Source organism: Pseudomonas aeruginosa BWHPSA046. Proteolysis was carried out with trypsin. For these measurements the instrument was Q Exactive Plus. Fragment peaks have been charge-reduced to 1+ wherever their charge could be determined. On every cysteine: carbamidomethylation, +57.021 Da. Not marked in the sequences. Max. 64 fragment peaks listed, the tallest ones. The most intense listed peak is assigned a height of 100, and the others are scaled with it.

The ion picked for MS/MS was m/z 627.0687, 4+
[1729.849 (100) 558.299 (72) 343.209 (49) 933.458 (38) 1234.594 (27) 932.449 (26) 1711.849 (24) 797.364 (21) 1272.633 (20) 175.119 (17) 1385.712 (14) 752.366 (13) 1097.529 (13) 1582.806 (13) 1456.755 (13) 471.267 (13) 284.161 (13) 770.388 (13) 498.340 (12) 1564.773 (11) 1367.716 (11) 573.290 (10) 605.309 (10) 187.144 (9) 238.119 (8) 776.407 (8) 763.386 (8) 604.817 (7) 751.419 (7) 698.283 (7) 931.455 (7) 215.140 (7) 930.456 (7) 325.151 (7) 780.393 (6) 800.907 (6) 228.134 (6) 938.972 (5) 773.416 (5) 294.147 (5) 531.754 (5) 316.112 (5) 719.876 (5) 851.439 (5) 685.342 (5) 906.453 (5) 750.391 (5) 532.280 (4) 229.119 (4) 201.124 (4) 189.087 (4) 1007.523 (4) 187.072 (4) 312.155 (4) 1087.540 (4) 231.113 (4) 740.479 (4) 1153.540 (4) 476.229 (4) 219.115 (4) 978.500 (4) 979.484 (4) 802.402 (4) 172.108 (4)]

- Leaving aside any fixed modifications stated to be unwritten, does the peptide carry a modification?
  None.

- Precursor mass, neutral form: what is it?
  Computed: 2504.246 Da. Method: (m/z − 1.00728) × 4.

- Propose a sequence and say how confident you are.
  ETLDGHVAALHAGLASGEFASQPAR
Certainty: 99%
Alternatives: none found

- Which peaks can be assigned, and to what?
  175.119 -> y1; 343.209 -> y3; 172.108 -> y3 2+; 471.267 -> y4; 558.299 -> y5; 776.407 -> y7; 752.366 -> b7; 1007.523 -> b10; 1272.633 -> b13; 1385.712 -> b14; 1456.755 -> b15; 800.907 -> b17 2+; 1729.849 -> b18; 938.972 -> b19 2+; 1367.716 -> b14-H2O; 719.876 -> b15-H2O 2+; 763.386 -> b16-H2O 2+; 1582.806 -> b17-H2O; 1711.849 -> b18-H2O; 187.072 -> internal GE; 187.144 -> internal TL-CO; 201.124 -> internal LD-CO; 215.140 -> internal TL; 229.119 -> internal LD

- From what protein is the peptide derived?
  Acyl-CoA dehydrogenase (GNQ48_24795, A0A222D8H6), residues 263 to 287 (not unique: other genes encoding it, 3).

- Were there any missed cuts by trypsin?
  None were missed.

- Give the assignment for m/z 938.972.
  The identity of the m/z 938.972 peak is b19 2+: the first 19 residues (ETLDGHVAALHAGLASGEF), charge 2+.